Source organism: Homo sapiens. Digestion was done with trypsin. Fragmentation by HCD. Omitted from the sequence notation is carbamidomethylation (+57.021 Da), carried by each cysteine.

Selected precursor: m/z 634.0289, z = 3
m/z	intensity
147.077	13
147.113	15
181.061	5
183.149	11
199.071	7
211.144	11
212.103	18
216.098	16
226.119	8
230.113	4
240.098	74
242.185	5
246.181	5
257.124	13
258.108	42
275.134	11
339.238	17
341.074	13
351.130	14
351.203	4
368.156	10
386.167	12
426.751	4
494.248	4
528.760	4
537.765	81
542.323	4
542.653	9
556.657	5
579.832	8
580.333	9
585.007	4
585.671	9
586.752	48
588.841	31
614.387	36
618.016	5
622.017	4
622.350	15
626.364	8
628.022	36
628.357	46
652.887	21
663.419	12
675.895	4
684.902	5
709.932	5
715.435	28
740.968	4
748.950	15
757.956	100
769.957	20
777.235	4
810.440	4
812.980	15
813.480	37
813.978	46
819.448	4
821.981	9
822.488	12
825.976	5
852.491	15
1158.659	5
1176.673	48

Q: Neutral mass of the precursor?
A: Using (m/z − 1.00728) × 3, the mass is 1899.065 Da.

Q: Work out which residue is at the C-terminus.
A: Lysine (K).

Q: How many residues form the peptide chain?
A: The peptide has 17 residues.

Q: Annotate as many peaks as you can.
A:
147.113	y(1)
183.149	PL-CO internal
211.144	PL internal
226.119	QP internal
230.113	a(2)
240.098	b(2)-H2O
242.185	LK internal
246.181	y(2)
257.124	QQ internal
258.108	b(2)
339.238	PLK internal
368.156	b(3)-H2O
386.167	b(3)
426.751	y(8)^2+
579.832	y(11)-H2O^2+
580.333	y(11)-H2O^2+ M+1
588.841	y(11)^2+
614.387	y(6)
628.022	parent-H2O^3+
628.357	parent-NH3^3+
652.887	y(12)^2+
663.419	PLKPQV internal
715.435	y(7)
748.950	y(14)-H2O^2+
757.956	y(14)^2+
812.980	y(15)-H2O^2+
821.981	y(15)^2+
822.488	y(15)^2+ M+1
852.491	y(8)
1158.659	y(11)-H2O
1176.673	y(11)

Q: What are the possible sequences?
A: (+42.01)-SQQPLKPQVHTPVATVK
Probability: 0.99

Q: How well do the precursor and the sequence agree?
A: m/z calculated: 634.0265. Resulting error: +3.7 ppm.

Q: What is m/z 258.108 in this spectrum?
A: Peak m/z 258.108 -> b(2): the first 2 residues (SQ), charge 1+.

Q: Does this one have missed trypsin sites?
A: No site was missed.